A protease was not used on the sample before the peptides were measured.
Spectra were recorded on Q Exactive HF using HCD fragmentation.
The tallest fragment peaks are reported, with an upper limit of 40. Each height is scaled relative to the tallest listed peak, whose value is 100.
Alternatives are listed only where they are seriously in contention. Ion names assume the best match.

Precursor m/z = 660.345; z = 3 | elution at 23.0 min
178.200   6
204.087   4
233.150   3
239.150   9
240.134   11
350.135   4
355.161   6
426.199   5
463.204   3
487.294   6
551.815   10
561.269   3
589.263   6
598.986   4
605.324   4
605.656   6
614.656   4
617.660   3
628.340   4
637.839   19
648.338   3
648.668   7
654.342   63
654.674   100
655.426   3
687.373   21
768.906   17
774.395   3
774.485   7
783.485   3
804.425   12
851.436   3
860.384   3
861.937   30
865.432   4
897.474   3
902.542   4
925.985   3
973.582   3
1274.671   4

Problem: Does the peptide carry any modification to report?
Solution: No.

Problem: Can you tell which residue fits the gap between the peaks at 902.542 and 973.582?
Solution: Gap of 71.040 observed, consistent with residue mass 71.037 for alanine (A).

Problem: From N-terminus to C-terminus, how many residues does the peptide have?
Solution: Its length is 18 residues.

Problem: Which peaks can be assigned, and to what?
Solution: y2 at 233.150 | y7 at 774.485 | y8 at 902.542 | y9 at 973.582 | y9^2 at 487.294 | y10^2 at 551.815 | y12 at 1274.671 | y12^2 at 637.839 | y13^2 at 687.373 | y14^2 at 768.906 | y15^2 at 804.425 | y16^2 at 861.937 | y17^2 at 925.985 | y17^3 at 617.660 | b2-18 at 239.150 | b2-17 at 240.134 | b3-17 at 355.161 | b4-17 at 426.199 | b5-17 at 589.263 | b8-17 at 860.384 | b16-17^2 at 865.432 | precursor-18^3 at 654.342 | precursor-17^3 at 654.674 | internal DAY at 350.135

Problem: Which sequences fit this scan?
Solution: QKDAYVGDEAQSKRGILT
P(correct): 0.99